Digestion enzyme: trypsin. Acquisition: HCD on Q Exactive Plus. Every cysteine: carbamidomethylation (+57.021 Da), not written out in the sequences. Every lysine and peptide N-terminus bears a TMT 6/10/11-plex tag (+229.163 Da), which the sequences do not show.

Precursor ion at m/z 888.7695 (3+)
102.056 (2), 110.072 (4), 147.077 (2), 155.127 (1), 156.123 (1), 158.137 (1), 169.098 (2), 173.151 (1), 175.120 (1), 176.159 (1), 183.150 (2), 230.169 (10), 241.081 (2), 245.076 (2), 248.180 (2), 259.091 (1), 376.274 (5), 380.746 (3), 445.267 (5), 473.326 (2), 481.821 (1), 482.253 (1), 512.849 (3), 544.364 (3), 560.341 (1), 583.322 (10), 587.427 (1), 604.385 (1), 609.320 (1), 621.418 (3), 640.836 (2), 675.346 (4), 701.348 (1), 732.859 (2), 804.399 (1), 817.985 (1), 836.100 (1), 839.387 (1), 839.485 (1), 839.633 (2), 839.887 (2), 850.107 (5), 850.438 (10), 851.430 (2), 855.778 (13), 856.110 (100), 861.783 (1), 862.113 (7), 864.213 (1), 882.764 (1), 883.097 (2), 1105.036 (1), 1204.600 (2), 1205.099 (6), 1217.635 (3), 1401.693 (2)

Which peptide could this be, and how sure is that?
KQEEEDS(+79.97)DFEERVEK
Confidence in the match: almost certain, 99%

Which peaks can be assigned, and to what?
376.274 (y1), 604.385 (y3), 380.746 (y4++), 445.267 (y5++), 583.322 (y7++), 640.836 (y8++), 587.427 (b1), 1217.635 (b6), 609.320 (b6++), 675.346 (y9-H3PO4++), 732.859 (y10-H3PO4++), 1401.693 (b8-H3PO4), 701.348 (b8-H3PO4++), 856.110 (precursor-H3PO4+++), 882.764 (precursor-H2O+++), 883.097 (precursor-NH3+++), 241.081 (EE-H2O internal), 245.076 (ED internal), 259.091 (EE internal), 102.056 (imm(E)), 230.169 (cleaved tag)

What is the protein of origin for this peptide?
DNA topoisomerase I (top1b, A0A8M1RL46), residues 147 to 161.

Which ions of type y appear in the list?
y1, y3, y4, y5, y7 and y8.

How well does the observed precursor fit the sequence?
Error in ppm: -2.6 (calculated m/z 888.7718).